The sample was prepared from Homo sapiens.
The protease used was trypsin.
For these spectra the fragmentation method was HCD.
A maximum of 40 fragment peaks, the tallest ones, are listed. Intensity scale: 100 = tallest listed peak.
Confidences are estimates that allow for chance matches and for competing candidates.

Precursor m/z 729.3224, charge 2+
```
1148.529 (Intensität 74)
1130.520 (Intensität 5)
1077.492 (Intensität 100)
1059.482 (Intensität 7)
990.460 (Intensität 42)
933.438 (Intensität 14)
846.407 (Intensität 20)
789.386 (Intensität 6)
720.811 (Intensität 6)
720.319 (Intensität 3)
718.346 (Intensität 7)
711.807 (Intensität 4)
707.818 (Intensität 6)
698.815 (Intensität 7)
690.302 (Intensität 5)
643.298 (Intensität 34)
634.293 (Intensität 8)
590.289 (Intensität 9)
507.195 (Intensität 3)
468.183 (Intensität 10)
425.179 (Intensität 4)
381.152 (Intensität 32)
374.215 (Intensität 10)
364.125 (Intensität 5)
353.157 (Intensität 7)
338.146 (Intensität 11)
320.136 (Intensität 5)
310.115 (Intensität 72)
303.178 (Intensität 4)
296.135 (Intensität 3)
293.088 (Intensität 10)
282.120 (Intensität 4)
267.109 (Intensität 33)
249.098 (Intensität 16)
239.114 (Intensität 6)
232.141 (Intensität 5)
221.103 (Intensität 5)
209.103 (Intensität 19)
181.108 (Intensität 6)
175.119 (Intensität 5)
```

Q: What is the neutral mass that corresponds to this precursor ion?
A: In daltons, 1456.630, from (m/z − 1.00728) × 2.

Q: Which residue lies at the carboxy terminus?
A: The residue is arginine (R).

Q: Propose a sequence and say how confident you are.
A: (+43.01)-EHASGSGAQSEAAGR - 99%

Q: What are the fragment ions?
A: {"y1": 175.119, "internal HA-CO": 181.108, "internal HA": 209.103, "y2": 232.141, "a2": 282.120, "internal HAS": 296.135, "y3": 303.178, "b2": 310.115, "a3": 353.157, "y4": 374.215, "b3": 381.152, "b4": 468.183, "b5-H2O": 507.195, "y6": 590.289, "y14-H2O²⁺": 634.293, "y14²⁺": 643.298, "y7": 718.346, "p-H2O²⁺": 720.319, "p-NH3²⁺": 720.811, "y8": 789.386, "y9": 846.407, "y10": 933.438, "y11": 990.460, "y12-H2O": 1059.482, "y12": 1077.492, "y13-H2O": 1130.520, "y13": 1148.529}

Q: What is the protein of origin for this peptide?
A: Nuclear mitotic apparatus protein 1 (NUMA1, Q14980), residues 1100 to 1114.